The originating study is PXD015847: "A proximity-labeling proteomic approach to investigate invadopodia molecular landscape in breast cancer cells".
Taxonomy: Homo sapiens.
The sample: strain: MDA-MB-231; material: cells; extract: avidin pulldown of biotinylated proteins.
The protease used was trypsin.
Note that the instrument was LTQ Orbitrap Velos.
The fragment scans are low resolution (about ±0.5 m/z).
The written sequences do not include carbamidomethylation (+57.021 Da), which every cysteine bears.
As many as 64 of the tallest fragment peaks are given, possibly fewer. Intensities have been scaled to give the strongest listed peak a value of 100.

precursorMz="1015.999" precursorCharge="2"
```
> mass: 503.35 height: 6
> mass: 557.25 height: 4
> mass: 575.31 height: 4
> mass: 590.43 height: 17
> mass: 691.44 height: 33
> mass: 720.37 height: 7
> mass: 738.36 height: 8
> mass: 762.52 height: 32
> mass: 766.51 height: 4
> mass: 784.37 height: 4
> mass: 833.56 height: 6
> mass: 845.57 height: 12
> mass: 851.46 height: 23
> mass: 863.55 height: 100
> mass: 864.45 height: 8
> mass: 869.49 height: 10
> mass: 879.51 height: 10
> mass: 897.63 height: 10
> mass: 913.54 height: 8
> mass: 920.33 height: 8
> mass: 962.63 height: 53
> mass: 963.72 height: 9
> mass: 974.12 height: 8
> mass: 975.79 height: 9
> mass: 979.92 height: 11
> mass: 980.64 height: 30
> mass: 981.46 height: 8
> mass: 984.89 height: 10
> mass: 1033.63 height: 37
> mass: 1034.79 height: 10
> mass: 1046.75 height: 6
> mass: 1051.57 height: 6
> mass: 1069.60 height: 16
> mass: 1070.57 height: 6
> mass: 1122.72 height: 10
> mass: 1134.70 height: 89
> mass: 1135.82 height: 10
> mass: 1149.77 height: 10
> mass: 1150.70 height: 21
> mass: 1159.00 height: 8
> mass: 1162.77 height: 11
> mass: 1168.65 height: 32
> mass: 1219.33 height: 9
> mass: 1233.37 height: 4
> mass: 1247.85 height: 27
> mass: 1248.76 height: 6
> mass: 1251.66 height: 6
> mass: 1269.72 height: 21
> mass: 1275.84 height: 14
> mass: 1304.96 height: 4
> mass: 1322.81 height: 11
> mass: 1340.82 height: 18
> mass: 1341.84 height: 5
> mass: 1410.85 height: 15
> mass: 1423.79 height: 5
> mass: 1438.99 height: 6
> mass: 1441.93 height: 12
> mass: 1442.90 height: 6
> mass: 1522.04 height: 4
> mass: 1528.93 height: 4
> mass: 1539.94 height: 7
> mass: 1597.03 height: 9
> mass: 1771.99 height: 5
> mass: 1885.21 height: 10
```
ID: GEFTGT[Formyl]YITAVTATSNEIK (about even); [Formyl]-GEFTGTYITAVTATSNEIK (less likely); GEFTGTYIT[Formyl]AVTATSNEIK (less likely); GEFT[Formyl]GTYITAVTATSNEIK (less likely)
The doubt is over which residue is modified.
Protein: Avidin (AVD, P02701) | Residues: 51-69 | Protein's organism: Gallus gallus | Precursor neutral mass: 2029.983 Da
Ion assignments for the leading candidate: [(503.35, "y4"), (590.43, "y5"), (691.44, "y6"), (762.52, "y7"), (863.55, "y8"), (962.63, "y9"), (1033.63, "y10"), (1134.70, "y11"), (1247.85, "y12"), (1410.85, "y13"), (1539.94, "y14"), (1597.03, "y15"), (784.37, "b7"), (897.63, "b8"), (1069.60, "b10"), (1168.65, "b11"), (1269.72, "b12"), (1340.82, "b13"), (1441.93, "b14"), (1528.93, "b15"), (1771.99, "b17"), (845.57, "y8-H2O"), (766.51, "b7-H2O"), (879.51, "b8-H2O"), (980.64, "b9-H2O"), (1051.57, "b10-H2O"), (1150.70, "b11-H2O"), (1251.66, "b12-H2O"), (1322.81, "b13-H2O"), (1423.79, "b14-H2O"), (869.49, "a8"), (864.45, "y8 isotope"), (963.72, "y9 isotope"), (981.46, "b9-H2O isotope"), (1034.79, "y10 isotope"), (1070.57, "b10 isotope"), (1135.82, "y11 isotope"), (1248.76, "y12 isotope"), (1341.84, "b13 isotope"), (1442.90, "b14 isotope")]